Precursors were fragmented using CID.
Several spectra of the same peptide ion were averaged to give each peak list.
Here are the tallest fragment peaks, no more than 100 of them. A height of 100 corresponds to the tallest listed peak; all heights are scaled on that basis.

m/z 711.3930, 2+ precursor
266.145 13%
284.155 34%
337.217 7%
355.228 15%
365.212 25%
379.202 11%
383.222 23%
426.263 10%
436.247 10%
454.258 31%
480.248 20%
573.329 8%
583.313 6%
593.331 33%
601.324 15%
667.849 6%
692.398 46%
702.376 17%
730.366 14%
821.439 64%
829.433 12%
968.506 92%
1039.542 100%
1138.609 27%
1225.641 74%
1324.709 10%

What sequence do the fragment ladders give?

A precursor at m/z 711.3930 with charge 2+ means a neutral mass of 1420.771 Da.

y series from the C-terminal end, starting value H2O + H+ (19.018):
y? 379.202: +360.184 = an unresolved gap
y? 480.248: +101.046 = T
y? 593.331: +113.083 = L/I
y? 692.398: +99.067 = V
y? 821.439: +129.041 = E
y? 968.506: +147.067 = F
y? 1039.542: +71.036 = A
y? 1138.609: +99.067 = V
y? 1225.641: +87.032 = S
y? 1324.709: +99.068 = V
Gap from the last y ion to MH+: 97.07 = P

b ladder (N-terminus first), start = proton (1.007):
b? 284.155: +283.148 = a gap, perhaps P + W
b? 383.222: +99.067 = V
b? 454.258: +71.036 = A
b? 601.324: +147.066 = F
b? 730.366: +129.042 = E
b? 829.433: +99.067 = V

The steps fix PVSVAFEVLT[360.184], where a mass stands for residues that they leave open. L is written for L/I.

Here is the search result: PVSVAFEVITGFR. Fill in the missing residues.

The gap of 360.184 is GFR, calculated 360.191.
The peptide's calculated mass is 1420.771 Da.

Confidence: 0.99
Assigned peaks:
m/z 379.202: y_3
m/z 480.248: y_4
m/z 593.331: y_5
m/z 692.398: y_6
m/z 821.439: y_7
m/z 968.506: y_8
m/z 1039.542: y_9
m/z 1138.609: y_10
m/z 1225.641: y_11
m/z 1324.709: y_12
m/z 284.155: b_3
m/z 383.222: b_4
m/z 454.258: b_5
m/z 601.324: b_6
m/z 730.366: b_7
m/z 829.433: b_8
m/z 266.145: b_3-H2O
m/z 365.212: b_4-H2O
m/z 436.247: b_5-H2O
m/z 583.313: b_6-H2O
m/z 355.228: a_4
m/z 426.263: a_5
m/z 573.329: a_6
m/z 702.376: p-H2O^2+